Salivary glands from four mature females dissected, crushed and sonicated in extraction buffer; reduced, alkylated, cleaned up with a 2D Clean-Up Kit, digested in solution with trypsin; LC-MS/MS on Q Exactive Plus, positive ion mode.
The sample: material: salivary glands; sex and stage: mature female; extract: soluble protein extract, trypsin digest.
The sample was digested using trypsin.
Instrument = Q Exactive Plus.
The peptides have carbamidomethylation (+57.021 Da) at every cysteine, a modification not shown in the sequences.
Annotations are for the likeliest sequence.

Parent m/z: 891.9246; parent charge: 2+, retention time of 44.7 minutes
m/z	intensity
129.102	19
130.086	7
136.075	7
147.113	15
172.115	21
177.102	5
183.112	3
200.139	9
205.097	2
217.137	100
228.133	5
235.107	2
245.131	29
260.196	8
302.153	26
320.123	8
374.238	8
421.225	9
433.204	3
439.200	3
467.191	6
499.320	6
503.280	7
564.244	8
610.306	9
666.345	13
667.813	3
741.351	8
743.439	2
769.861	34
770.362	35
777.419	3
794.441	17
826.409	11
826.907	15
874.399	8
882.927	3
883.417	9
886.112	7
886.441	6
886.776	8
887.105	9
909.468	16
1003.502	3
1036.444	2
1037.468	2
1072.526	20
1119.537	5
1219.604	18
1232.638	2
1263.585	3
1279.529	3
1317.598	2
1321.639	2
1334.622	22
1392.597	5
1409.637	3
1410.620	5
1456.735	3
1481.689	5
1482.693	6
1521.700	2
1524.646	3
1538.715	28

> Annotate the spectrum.
147.113: y1 +K
260.196: y2 +L
374.238: y3 +N
503.280: y4 +E
666.345: y5 +Y
794.441: y6 +K
909.468: y7 +D
1072.526: y8 +Y
1219.604: y9 +F
610.306: y9^2
1334.622: y10 +D
667.813: y10^2
1481.689: y11 +F
741.351: y11^2
1538.715: y12 +G
769.861: y12^2
826.409: y13^2 +I
245.131: b2 +MI
302.153: b3 +G
564.244: b5 +FD
129.102: y1-H2O
130.086: y1-NH3
777.419: y6-NH3
1317.598: y10-NH3
1521.700: y12-NH3
1392.597: b11-NH3
217.137: a2
882.927: precursor-H2O^2
883.417: precursor-NH3^2
177.102: GF-CO internal
200.139: NL-CO internal
205.097: GF internal
228.133: NL internal
320.123: GFD internal
433.204: IGFD internal
467.191: GFDF internal
136.075: immonium Y
770.362: y12^2 13C
826.907: y13^2 13C
1482.693: y11 13C

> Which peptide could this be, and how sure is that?
MIGFDFYDKYENLK, probability 99%

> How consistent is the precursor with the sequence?
m/z calculated: 891.9240. Resulting error: +0.7 ppm.

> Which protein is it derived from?
glutathione transferase (NEZAVI_LOCUS15187, A0A9P0HT12), residues 166 to 179.

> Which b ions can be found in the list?
b2, b3 and b5.